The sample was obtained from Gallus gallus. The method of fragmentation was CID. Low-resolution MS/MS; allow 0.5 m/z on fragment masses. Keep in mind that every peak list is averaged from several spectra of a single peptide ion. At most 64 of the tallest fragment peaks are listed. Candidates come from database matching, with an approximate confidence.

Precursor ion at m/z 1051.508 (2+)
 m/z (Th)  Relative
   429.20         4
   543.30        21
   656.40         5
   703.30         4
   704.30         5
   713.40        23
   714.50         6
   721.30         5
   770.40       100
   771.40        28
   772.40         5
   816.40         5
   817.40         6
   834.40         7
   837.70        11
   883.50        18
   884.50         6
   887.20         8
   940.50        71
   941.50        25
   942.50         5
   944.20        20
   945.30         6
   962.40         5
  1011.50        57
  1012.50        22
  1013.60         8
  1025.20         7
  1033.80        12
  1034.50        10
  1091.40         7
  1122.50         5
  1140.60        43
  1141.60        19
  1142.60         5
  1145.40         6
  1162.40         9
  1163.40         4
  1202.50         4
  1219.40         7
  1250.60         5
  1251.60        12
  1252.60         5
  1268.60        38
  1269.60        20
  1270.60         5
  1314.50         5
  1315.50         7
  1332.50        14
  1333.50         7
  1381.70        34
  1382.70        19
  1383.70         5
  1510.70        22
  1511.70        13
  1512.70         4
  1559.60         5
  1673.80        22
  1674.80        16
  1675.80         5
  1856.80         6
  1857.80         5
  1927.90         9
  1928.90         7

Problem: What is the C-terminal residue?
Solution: Residue: arginine (R).

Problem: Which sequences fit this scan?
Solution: SQNVYELQEAGIGGIC[+57.0215]HAR
Posterior probability: 99%

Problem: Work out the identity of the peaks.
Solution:
b4+	429.20
y4+	543.30
y5+	656.40
b6-H2O+	703.30
b6-NH3+	704.30
y6+	713.40
y6+ isotope	714.50
b6+	721.30
y7+	770.40
y7+ isotope	771.40
b7-H2O+	816.40
b7-NH3+	817.40
b7+	834.40
y15++	837.70
y8+	883.50
y8+ isotope	884.50
y16++	887.20
y9+	940.50
y9+ isotope	941.50
y17++	944.20
b8+	962.40
y10+	1011.50
y10+ isotope	1012.50
b9+	1091.40
y11-H2O+	1122.50
y11+	1140.60
y11+ isotope	1141.60
b10+	1162.40
b10+ isotope	1163.40
b11-NH3+	1202.50
y12-H2O+	1250.60
y12-NH3+	1251.60
y12-NH3+ isotope	1252.60
y12+	1268.60
y12+ isotope	1269.60
b12-H2O+	1314.50
y13+	1381.70
y13+ isotope	1382.70
y14+	1510.70
y14+ isotope	1511.70
y15+	1673.80
y15+ isotope	1674.80
b17+	1856.80
b17+ isotope	1857.80
b18+	1927.90
b18+ isotope	1928.90